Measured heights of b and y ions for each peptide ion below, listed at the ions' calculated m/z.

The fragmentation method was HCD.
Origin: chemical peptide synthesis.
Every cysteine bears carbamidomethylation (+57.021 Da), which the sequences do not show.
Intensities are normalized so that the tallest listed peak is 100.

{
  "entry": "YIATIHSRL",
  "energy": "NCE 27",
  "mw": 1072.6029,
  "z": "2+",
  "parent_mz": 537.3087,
  "mz_array": [797.463, 399.235, 277.155, 512.294, 726.426, 625.378, 455.777, 348.192, 375.235, 363.716, 449.239, 471.761, 132.102, 699.382, 910.547, 256.651, 313.193],
  "intensity_array": [100, 44, 30, 28, 28, 16, 11, 8, 8, 6, 6, 5, 4, 4, 4, 2, 2],
  "label": ["y7", "y7 2+", "b2", "y4", "y6", "y5", "y8 2+", "b3", "y3", "y6 2+", "b4", "b8 2+", "y1", "b6", "y8", "y4 2+", "y5 2+"]
}

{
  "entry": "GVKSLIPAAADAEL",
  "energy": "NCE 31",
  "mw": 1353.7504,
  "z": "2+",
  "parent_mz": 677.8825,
  "mz_array": [598.392, 757.373, 485.308, 419.263, 766.482, 837.519, 132.102, 1023.583, 1094.620, 261.145, 512.295, 383.745, 908.556, 348.226, 454.782, 1223.663, 285.192, 332.182, 372.224, 518.246, 870.457, 157.097, 547.814, 695.445, 447.209, 660.320],
  "intensity_array": [100, 64, 26, 18, 14, 13, 12, 12, 12, 9, 9, 8, 8, 5, 5, 5, 4, 4, 4, 4, 4, 3, 3, 3, 1, 1],
  "label": ["b6", "y8", "b5", "b9 2+", "b8", "b9", "y1", "b11", "b12", "y2", "b11 2+", "b8 2+", "b10", "b7 2+", "b10 2+", "b13", "b3", "y3", "b4", "y5", "y9", "b2", "b12 2+", "b7", "y4", "y7"]
}

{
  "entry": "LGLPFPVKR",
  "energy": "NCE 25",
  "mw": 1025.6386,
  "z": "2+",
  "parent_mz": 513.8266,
  "mz_array": [372.232, 743.456, 499.335, 428.774, 284.197, 457.285, 171.113, 646.404, 175.119, 913.562, 528.318, 250.171, 323.705],
  "intensity_array": [100, 69, 22, 18, 12, 10, 6, 6, 3, 3, 2, 1, 1],
  "label": ["y6 2+", "y6", "y4", "y7 2+", "b3", "y8 2+", "b2", "y5", "y1", "y8", "b5", "y4 2+", "y5 2+"]
}

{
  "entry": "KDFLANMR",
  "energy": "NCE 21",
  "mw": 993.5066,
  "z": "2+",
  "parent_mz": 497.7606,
  "mz_array": [866.419, 751.392, 491.239, 244.129, 604.324, 391.198, 504.282, 420.202, 175.119, 575.319, 306.159, 376.200, 820.402],
  "intensity_array": [100, 54, 35, 20, 17, 9, 8, 7, 3, 3, 2, 2, 2],
  "label": ["y7", "y6", "y4", "b2", "y5", "b3", "b4", "y3", "y1", "b5", "y2", "y6 2+", "b7"]
}

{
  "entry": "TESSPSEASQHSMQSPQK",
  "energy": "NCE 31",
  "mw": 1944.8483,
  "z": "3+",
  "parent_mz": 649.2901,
  "mz_array": [771.354, 858.386, 231.098, 372.224, 805.387, 814.870, 942.446, 459.256, 1157.537, 318.130, 722.828, 614.791, 679.312, 147.113, 718.355, 1228.574, 587.315, 1070.505, 579.272, 275.171, 1357.616],
  "intensity_array": [100, 72, 67, 24, 20, 19, 16, 13, 13, 12, 12, 10, 9, 8, 8, 7, 6, 5, 4, 2, 2],
  "label": ["y14 2+", "y16 2+", "b2", "y3", "y7", "y15 2+", "y8", "y4", "y10", "b3", "y13 2+", "y11 2+", "y12 2+", "y1", "y6", "y11", "y5", "y9", "y10 2+", "y2", "y12"]
}

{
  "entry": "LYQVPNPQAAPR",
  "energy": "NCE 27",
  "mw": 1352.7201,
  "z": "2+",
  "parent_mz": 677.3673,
  "mz_array": [850.453, 405.213, 949.521, 277.155, 504.282, 425.730, 1077.580, 639.357, 272.172, 343.209, 475.264, 753.400, 414.246],
  "intensity_array": [100, 40, 13, 8, 8, 7, 7, 6, 2, 2, 2, 2, 1],
  "label": ["y8", "b3", "y9", "b2", "b4", "y8 2+", "y10", "y6", "y2", "y3", "y9 2+", "y7", "y4"]
}